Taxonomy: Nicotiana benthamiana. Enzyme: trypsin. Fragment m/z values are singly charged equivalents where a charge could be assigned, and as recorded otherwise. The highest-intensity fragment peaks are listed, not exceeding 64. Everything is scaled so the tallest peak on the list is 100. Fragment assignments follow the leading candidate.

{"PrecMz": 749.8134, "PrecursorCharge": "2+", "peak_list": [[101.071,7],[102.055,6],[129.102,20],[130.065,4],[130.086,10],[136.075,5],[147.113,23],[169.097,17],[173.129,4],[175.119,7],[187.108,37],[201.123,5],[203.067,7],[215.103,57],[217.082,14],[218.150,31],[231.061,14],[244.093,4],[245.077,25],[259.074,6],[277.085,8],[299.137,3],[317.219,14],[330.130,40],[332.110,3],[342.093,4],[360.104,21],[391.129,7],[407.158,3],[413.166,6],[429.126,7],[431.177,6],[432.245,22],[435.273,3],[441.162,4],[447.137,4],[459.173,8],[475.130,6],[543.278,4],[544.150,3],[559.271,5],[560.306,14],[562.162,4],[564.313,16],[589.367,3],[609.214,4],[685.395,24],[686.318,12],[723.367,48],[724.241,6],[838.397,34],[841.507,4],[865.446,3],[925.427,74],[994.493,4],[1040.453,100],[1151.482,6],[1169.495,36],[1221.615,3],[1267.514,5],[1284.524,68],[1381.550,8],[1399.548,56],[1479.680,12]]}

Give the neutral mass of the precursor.
First m/z − 1.00728, then × 2: 1497.612 Da.

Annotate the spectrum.
y1 +K = 147.113, y2 +A = 218.150, y3 +V = 317.219, y4 +D = 432.245, y5 +Q = 560.306, y6 +Y = 723.367, y7 +D = 838.397, y8 +S = 925.427, y9 +D = 1040.453, y10 +E = 1169.495, y11 +D = 1284.524, y12 +D = 1399.548, b2 +VD = 215.103, b3 +D = 330.130, b4 +E = 459.173, y1-H2O = 129.102, y1-NH3 = 130.086, y2-NH3 = 201.123, y5-NH3 = 543.278, y10-H2O = 1151.482, y12-H2O = 1381.550, b4-H2O = 441.162, a2 = 187.108, a4 = 431.177, DS internal = 203.067, DE-CO internal = 217.082, DD internal = 231.061, QD internal = 244.093, DE internal = 245.077, EDS internal = 332.110, DDE-H2O internal = 342.093, DDE internal = 360.104, DYQ internal = 407.158, DEDS internal = 447.137, DDED internal = 475.130, Imm-Q = 101.071, Imm-E = 102.055, Imm-Y = 136.075

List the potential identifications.
VDDEDSDYQDVAK, very high, 99%

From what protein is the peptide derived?
U4/U6.U5 tri-snRNP-associated protein 1 (LOC104231627, A0A1U7X933, Nicotiana sylvestris), residues 243 to 255; the same sequence is also encoded elsewhere (other genes: 2).